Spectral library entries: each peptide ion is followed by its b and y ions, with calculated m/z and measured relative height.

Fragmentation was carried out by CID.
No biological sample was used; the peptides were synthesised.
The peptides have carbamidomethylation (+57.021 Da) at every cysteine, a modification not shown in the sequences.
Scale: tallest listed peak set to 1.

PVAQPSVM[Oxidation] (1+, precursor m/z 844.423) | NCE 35
-----
449.206/1.00 y4
679.377/0.47 b7
396.224/0.19 b4
577.265/0.09 y5
648.302/0.06 y6
580.309/0.05 b6
265.122/0.04 y2
493.277/0.03 b5
268.166/0.02 b3
352.154/0.02 y3
-----

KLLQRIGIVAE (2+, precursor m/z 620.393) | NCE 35
-----
511.348/1.00 b9^2
546.866/0.68 b10^2
998.599/0.44 y9
461.813/0.36 b8^2
601.356/0.36 y6
922.620/0.36 b8
1111.683/0.28 y10
318.166/0.20 y3
376.761/0.20 b6^2
752.514/0.16 b6
757.457/0.16 y7
885.515/0.16 y8
483.329/0.12 b4
488.271/0.12 y5
556.345/0.12 y10^2
639.430/0.12 b5
809.536/0.12 b7
1021.688/0.08 b9
1092.725/0.08 b10
219.098/0.04 y2
242.186/0.04 b2
355.270/0.04 b3
499.803/0.04 y9^2
-----

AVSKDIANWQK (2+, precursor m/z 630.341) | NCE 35
-----
545.288/1.00 y9^2
874.442/0.59 y7
646.331/0.29 y5
501.267/0.28 b5
759.415/0.24 y6
1089.569/0.19 y9
575.294/0.15 y4
614.351/0.14 b6
461.251/0.13 y3
594.822/0.11 y10^2
685.388/0.10 b7
1113.569/0.10 b10
799.431/0.08 b8
985.510/0.07 b9
1002.537/0.06 y8
258.145/0.05 b3
275.171/0.05 y2
493.259/0.05 b9^2
557.288/0.03 b10^2
386.240/0.02 b4
-----

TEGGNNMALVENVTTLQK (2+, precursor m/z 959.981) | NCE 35
-----
932.505/1.00 y8
1031.573/0.83 y9
1215.694/0.62 y11
1144.657/0.60 y10
844.935/0.31 y16^2
1346.735/0.28 y12
803.462/0.27 y7
590.351/0.25 y5
489.303/0.20 y4
987.456/0.20 b10
888.388/0.14 b9
1329.610/0.14 b13
1772.848/0.11 b17
704.267/0.09 b7
1116.499/0.09 b11
1430.658/0.09 b14
1460.778/0.09 y13
689.419/0.07 y6
909.457/0.07 y17^2
388.255/0.06 y3
573.226/0.05 b6
1230.542/0.05 b12
1644.790/0.05 b16
775.304/0.04 b8
1531.706/0.04 b15
816.425/0.03 y15^2
459.183/0.02 b5
787.914/0.02 y14^2
1574.821/0.02 y14
1631.842/0.02 y15
1688.864/0.02 y16
345.140/0.01 b4
516.290/0.01 y9^2
673.871/0.01 y12^2
-----

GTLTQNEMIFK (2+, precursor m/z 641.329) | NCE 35
-----
562.294/1.00 y9^2
1010.498/0.63 y8
781.391/0.54 y6
294.181/0.50 y2
909.450/0.50 y7
505.752/0.31 y8^2
988.477/0.31 b9
407.265/0.26 y3
538.306/0.25 y4
612.818/0.25 y10^2
1135.545/0.18 b10
373.208/0.15 b4
667.348/0.13 y5
615.310/0.12 b6
501.267/0.10 b5
875.393/0.08 b8
744.352/0.07 b7
455.229/0.04 y7^2
1123.582/0.04 y9
272.160/0.02 b3
-----

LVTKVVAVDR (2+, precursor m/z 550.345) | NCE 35
-----
658.388/1.00 y6
559.320/0.71 y5
444.269/0.67 y8^2
887.531/0.39 y8
541.371/0.35 b5
460.251/0.29 y4
786.483/0.18 y7
493.803/0.17 y9^2
393.745/0.11 y7^2
175.119/0.10 y1
640.439/0.10 b6
925.572/0.10 b9
213.160/0.08 b2
329.698/0.07 y6^2
389.214/0.07 y3
314.207/0.06 b3
442.302/0.06 b4
711.476/0.05 b7
290.146/0.04 y2
810.545/0.03 b8
356.242/0.01 b7^2
-----